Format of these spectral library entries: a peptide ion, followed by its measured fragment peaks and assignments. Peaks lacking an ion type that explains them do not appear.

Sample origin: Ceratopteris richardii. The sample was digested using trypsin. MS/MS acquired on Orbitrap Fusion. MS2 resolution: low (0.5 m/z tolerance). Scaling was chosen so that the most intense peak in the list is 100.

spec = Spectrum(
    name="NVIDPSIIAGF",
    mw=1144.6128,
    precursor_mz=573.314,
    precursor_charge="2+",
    data={223.16: (33, "y2"), 294.27: (28, "y3"), 407.10: (55, "y4"), 442.10: (78, "b4"), 704.37: (55, "y7"), 705.47: (21, "y7 isotope"), 739.50: (43, "b7"), 852.49: (100, "b8"), 853.50: (36, "b8 isotope"), 923.55: (74, "b9"), 980.46: (29, "b10")}
)
Confidence in the match: 0.99